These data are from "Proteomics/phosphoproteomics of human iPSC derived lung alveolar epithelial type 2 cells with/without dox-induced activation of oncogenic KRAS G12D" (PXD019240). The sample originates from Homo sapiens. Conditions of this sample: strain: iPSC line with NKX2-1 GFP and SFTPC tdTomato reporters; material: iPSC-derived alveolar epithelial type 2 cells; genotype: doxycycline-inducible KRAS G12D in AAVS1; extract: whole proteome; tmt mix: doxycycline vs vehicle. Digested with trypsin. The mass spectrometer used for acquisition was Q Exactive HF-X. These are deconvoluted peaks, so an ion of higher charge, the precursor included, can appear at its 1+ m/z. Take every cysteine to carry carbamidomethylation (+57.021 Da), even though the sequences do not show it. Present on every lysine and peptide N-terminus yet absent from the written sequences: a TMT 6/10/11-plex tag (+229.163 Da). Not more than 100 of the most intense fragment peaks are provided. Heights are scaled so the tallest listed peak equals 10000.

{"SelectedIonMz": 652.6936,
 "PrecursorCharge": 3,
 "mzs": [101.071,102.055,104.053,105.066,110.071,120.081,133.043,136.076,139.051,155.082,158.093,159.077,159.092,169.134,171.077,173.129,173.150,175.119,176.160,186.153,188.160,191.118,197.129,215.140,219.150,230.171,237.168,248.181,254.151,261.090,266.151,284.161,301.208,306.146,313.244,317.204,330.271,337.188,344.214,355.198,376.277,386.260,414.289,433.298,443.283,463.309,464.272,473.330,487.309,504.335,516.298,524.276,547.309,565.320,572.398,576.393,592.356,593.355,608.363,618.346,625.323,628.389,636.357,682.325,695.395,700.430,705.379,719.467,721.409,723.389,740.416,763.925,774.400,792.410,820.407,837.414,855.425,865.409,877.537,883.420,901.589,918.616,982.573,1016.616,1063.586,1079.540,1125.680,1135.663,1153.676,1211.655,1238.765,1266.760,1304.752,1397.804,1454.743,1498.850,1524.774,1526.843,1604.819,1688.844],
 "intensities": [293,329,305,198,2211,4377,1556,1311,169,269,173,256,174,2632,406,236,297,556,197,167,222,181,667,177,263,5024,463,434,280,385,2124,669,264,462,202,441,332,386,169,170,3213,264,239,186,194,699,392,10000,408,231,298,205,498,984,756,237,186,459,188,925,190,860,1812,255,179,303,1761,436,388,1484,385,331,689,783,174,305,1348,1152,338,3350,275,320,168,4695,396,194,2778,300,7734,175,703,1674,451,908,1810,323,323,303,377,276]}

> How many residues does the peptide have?
The peptide is 14 residues long.

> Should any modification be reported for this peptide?
No, none to report.

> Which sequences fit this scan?
1) SFTASCPVSAFVPK (0.99)

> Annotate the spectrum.
m/z 120.08: immonium F
m/z 133.04: immonium C(cam)
m/z 230.17: whole tag
m/z 237.17: y2^2
m/z 266.15: int. PVS-H2O
m/z 284.16: int. PVS
m/z 306.15: int. SAF
m/z 317.20: b1
m/z 355.20: int. PVSA
m/z 376.28: y1
m/z 464.27: b2
m/z 473.33: y2
m/z 547.31: b3-H2O
m/z 565.32: b3
m/z 572.40: y3
m/z 608.36: a4
m/z 618.35: b4-H2O
m/z 636.36: b4
m/z 695.40: a5
m/z 705.38: b5-H2O
m/z 719.47: y4
m/z 723.39: b5
m/z 855.43: a6
m/z 865.41: b6-H2O
m/z 877.54: y6
m/z 883.42: b6
m/z 1079.54: b8

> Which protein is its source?
Oxaloacetate tautomerase FAHD1, mitochondrial (FAHD1, Q6P587), residues 121 to 134.

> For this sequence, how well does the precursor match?
The error is -0.1 ppm, given a calculated m/z of 652.6937.

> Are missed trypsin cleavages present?
No.